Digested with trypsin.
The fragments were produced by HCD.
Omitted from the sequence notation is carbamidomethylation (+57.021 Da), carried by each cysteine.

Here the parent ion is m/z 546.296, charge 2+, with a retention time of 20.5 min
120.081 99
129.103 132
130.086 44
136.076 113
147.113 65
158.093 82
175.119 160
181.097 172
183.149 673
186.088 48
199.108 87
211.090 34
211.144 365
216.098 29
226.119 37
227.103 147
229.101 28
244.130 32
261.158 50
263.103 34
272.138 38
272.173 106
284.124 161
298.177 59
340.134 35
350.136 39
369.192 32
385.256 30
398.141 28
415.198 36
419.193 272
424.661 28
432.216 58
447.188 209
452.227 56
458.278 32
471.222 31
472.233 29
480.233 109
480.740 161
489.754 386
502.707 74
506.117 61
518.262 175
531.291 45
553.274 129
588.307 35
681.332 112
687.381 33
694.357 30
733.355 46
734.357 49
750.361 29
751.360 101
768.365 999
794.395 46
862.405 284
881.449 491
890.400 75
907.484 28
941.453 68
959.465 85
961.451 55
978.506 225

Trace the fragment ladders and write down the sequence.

The precursor has m/z 546.296 and charge 2+, which gives a neutral mass of 1090.577 Da.

From a start of water plus a proton (19.018), the y ions read from the C-terminal end:
y1 175.119: +156.101 = R
y3 452.227: +277.108 = a gap that fits N + Y (order open)
y4 553.274: +101.047 = T
y5 681.332: +128.058 = Q
y6 768.365: +87.033 = S
y7 881.449: +113.084 = L/I
y8 978.506: +97.057 = P
Intact peptide (MH+) less the final y ion: 113.08 = L/I

Reading, N- to C-terminus: LPLSQT<gap 277.108>R (unresolved stretches are given as masses). L is written for L/I.

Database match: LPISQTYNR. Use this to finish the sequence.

277.108 Da is YN, whose residues add up to 277.106.
Peptide mass: 1090.577 Da (calculated).

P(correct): 99%
Peaks accounted for: Imm-Y at 136.076, y1-NH3 at 158.093, y1 at 175.119, a2 at 183.149, b2 at 211.144, SQ internal at 216.098, y2-NH3 at 272.138, PIS internal at 298.177, y3 at 452.227, y8²⁺ at 489.754, y4 at 553.274, y5 at 681.332, y6-H2O at 750.361, y6 at 768.365, y7 at 881.449, y8 at 978.506